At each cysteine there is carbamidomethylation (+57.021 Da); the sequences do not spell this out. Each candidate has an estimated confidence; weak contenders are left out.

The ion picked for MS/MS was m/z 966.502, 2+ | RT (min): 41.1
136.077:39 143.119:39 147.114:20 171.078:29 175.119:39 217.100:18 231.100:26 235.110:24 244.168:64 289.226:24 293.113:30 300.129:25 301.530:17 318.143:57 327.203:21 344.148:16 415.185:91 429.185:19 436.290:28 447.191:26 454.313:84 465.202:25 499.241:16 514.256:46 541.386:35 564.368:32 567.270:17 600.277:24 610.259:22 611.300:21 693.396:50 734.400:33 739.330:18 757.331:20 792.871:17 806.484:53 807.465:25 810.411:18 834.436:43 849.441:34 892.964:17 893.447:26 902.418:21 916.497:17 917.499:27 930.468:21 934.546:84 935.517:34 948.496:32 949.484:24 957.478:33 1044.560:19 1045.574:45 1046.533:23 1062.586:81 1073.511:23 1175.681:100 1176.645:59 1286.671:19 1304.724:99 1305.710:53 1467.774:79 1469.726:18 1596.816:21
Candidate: FSTEYELQQLEQFK(+14.02)K - 80%; alternatively FSTEYELQQLEQFKK(+14.02) - 10%
The doubt is over which residue is modified.
Protein: Aminopeptidase N (ANPEP, P15144) | Location: 909-923 | Protein's organism: Homo sapiens
Annotation, assuming the first:
136.08,immonium Y
147.11,y1
217.10,b2-H2O
231.10,internal TE
235.11,b2
289.23,y2
293.11,internal EY
318.14,b3-H2O
436.29,y3
447.19,b4-H2O
465.20,b4
610.26,b5-H2O
693.40,y5
734.40,y11++
806.48,y6
849.44,y13++
892.96,y14++
893.45,b14++
917.50,y7-NH3
934.55,y7
957.48,precursor-H2O++
1045.57,y8-NH3
1062.59,y8
1175.68,y9
1304.72,y10
1467.77,y11
1596.82,y12

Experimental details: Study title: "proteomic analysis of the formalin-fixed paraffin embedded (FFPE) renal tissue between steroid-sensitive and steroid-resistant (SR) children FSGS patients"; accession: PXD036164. Source species: Homo sapiens. Enzyme used for proteolysis: trypsin. Fragmentation was carried out by HCD, with Q Exactive HF as the instrument.